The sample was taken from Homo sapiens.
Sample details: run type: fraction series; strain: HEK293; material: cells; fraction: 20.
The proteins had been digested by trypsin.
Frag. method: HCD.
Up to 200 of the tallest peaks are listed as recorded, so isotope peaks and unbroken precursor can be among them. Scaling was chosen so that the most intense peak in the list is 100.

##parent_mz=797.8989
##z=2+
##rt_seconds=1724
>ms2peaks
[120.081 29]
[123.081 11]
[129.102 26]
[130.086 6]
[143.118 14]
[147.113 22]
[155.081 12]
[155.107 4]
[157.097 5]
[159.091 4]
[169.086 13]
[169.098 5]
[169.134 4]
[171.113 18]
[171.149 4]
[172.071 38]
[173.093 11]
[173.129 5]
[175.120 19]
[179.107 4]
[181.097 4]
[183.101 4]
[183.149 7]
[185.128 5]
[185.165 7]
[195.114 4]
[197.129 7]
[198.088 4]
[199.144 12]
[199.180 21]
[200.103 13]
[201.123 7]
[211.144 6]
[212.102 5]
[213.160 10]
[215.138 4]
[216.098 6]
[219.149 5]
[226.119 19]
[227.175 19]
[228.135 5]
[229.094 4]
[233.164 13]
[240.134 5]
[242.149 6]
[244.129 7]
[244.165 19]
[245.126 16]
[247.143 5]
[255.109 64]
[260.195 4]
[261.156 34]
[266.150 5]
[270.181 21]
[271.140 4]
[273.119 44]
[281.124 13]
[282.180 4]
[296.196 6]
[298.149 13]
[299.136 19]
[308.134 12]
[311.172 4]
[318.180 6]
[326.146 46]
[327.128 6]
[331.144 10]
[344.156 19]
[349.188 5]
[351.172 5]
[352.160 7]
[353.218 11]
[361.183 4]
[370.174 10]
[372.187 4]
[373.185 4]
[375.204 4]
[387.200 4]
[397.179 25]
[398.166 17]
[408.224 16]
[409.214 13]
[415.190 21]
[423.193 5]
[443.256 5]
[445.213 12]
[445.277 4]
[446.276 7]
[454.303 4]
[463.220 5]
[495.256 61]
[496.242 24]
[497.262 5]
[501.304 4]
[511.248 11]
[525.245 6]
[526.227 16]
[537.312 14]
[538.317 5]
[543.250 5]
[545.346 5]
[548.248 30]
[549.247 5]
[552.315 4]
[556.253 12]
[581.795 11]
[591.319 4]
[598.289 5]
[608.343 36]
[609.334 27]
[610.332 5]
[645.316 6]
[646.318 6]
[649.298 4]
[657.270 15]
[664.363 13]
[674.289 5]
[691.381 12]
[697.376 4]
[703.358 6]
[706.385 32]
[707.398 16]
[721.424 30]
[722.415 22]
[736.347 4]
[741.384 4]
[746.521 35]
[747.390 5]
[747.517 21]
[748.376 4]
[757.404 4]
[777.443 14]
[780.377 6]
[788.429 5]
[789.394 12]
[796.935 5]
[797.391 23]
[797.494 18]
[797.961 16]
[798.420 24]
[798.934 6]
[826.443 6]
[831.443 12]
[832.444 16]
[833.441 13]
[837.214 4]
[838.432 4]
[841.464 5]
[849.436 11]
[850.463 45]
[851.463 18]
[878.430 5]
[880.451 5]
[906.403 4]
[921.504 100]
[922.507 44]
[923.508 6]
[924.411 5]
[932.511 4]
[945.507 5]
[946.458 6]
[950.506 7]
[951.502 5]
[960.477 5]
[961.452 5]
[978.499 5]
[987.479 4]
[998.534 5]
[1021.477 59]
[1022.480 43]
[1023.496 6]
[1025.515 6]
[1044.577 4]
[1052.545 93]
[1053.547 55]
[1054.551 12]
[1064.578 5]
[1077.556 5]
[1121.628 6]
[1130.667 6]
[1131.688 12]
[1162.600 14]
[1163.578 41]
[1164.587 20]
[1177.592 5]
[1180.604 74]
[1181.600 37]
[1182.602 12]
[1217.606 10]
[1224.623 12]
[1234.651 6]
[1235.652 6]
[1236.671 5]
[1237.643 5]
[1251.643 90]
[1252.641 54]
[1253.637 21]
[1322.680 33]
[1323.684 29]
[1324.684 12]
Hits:
1. GNTAAQMAQ(deam)ILSFNK: 99%
Mods: deamidation on Q9
Chemical formula: C68H111N19O23S
Precursor error: +0.7 ppm
Matched intensity: 55%
Protein match: Serpin B6 (SERPINB6, P35237)
Stretches of unproven order: G1-N2
Annotated peaks: y1 = 147.113; y2 = 261.156; y3 = 408.224; y4 = 495.256; y5 = 608.343; y6 = 721.424; y7 = 850.463; y8 = 921.504; y9 = 1052.545; y10 = 1180.604; y11 = 1251.643; y12 = 1322.680; b2 = 172.071; b3 = 273.119; b4 = 344.156; b5 = 415.190; b6 = 543.250; b7 = 674.289; y1-H2O = 129.102; y1-NH3 = 130.086; y2-NH3 = 244.129; y5-NH3 = 591.319; y10-H2O = 1162.600; y10-NH3 = 1163.578; y10-H2O++ = 581.795; y13-H2O++ = 703.358; b3-H2O = 255.109; b4-H2O = 326.146; b4-NH3 = 327.128; b5-H2O = 397.179; b5-NH3 = 398.166; b6-H2O = 525.245; b6-NH3 = 526.227; b7-NH3 = 657.270; a3 = 245.126; a5 = 387.200; internal TA-H2O = 155.081; internal TA = 173.093; internal LS-CO = 173.129; internal NT-H2O = 198.088; internal IL-CO = 199.180; internal AQ = 200.103; internal LS = 201.123; internal NT = 216.098; internal IL = 227.175; internal AAQ = 271.140; internal AQM = 331.144; internal TAAQ = 372.187; internal MAQ(deam)I = 445.213; imm. F = 120.081; y7 iso1 = 851.463; y8 iso1 = 922.507; y8 iso2 = 923.508; y9 iso1 = 1053.547; y9 iso2 = 1054.551; y10-NH3 iso1 = 1164.587; y10 iso1 = 1181.600; y10 iso2 = 1182.602; y11 iso1 = 1252.641; y11 iso2 = 1253.637; y12 iso1 = 1323.684; y12 iso2 = 1324.684